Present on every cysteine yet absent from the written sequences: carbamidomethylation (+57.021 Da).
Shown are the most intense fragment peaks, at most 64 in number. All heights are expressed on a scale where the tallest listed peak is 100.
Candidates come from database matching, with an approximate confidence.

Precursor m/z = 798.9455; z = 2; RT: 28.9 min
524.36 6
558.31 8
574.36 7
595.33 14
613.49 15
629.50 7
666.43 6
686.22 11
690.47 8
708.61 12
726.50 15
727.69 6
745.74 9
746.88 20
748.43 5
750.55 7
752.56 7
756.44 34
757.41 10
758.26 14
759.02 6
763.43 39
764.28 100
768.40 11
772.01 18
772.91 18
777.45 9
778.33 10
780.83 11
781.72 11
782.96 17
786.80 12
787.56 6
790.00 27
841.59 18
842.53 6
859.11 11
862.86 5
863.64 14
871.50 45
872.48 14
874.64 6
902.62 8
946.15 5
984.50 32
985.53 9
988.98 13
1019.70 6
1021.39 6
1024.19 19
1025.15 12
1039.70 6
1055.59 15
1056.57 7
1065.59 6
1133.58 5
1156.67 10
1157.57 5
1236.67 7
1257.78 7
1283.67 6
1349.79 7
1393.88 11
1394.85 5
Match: LILTTAIN[Deamidated]PTPAGEGK
Reliability: 99%
Other contenders: nothing close
Modified residues: deamidation on N8
Molecular formula: C71H121N17O24
Theoretical neutral mass: 1595.8770 Da
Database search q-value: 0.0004
Taxon: Eubacterium limosum
Peak annotations:
| m/z | ion |
|---|---|
| 558.31 | y6 |
| 756.44 | y8 |
| 871.50 | y9 |
| 984.50 | y10 |
| 1055.59 | y11 |
| 1156.67 | y12 |
| 1257.78 | y13 |
| 629.50 | y13^2 |
| 686.22 | y14^2 |
| 613.49 | b6 |
| 726.50 | b7 |
| 841.59 | b8 |
| 1039.70 | b10 |
| 1393.88 | b14 |
| 524.36 | b5-H2O |
| 708.61 | b7-H2O |
| 790.00 | p-H2O^2 |
| 727.69 | b7 isotope |
| 757.41 | y8 isotope |
| 842.53 | b8 isotope |
| 872.48 | y9 isotope |
| 985.53 | y10 isotope |
| 1056.57 | y11 isotope |
| 1157.57 | y12 isotope |
| 1394.85 | b14 isotope |

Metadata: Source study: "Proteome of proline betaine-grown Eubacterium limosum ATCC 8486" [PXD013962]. Taxonomy: Eubacterium limosum. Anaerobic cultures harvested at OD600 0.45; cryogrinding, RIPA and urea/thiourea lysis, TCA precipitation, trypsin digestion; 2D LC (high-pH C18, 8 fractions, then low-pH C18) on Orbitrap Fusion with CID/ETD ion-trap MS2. enzyme=trypsin. For these measurements the instrument was Orbitrap Fusion. The fragment scans are low resolution (about ±0.5 m/z).